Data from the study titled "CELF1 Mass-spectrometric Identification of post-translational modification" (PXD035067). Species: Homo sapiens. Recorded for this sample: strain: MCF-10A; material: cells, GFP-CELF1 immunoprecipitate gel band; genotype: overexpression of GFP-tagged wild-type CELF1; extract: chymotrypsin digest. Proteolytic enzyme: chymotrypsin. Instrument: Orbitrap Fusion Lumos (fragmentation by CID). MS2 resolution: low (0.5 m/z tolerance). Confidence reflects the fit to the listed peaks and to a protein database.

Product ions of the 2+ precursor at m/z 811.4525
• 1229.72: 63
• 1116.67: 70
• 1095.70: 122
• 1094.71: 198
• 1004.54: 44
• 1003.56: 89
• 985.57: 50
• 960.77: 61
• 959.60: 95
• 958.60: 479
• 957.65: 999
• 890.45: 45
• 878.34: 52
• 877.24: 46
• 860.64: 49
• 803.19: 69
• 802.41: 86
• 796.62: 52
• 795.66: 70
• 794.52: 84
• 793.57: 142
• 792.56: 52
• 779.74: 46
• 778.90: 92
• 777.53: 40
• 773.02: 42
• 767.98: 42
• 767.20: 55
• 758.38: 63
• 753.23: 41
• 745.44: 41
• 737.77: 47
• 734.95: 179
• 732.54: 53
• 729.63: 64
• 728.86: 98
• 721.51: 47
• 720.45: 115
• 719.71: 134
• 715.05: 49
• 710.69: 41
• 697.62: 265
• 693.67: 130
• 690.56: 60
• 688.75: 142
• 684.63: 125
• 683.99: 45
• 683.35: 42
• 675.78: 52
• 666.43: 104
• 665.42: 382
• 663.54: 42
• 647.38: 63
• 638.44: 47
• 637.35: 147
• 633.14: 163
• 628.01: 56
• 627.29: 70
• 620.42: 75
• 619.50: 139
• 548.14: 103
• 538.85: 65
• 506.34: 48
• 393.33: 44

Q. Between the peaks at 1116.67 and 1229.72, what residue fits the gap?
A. Subtraction gives 113.05, which matches the residue mass of leucine or isoleucine (L/I) (113.08).

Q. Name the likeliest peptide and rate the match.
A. VEEGLHPQIIIRAF
Confidence in the match: confident, 99%
Alternative assignments: none

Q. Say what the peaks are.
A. 393.33 -> y3; 506.34 -> y4; 548.14 -> y9++; 619.50 -> y5; 620.42 -> y5 isotope; 633.14 -> y11++; 637.35 -> a6; 647.38 -> b6-H2O; 665.42 -> b6; 666.43 -> b6 isotope; 693.67 -> b12++; 697.62 -> y12++; 732.54 -> y6; 802.41 -> p-H2O++; 860.64 -> y7; 890.45 -> b8; 957.65 -> y8; 958.60 -> y8 isotope; 985.57 -> b9-H2O; 1003.56 -> b9; 1004.54 -> b9 isotope; 1094.71 -> y9; 1095.70 -> y9 isotope; 1116.67 -> b10; 1229.72 -> b11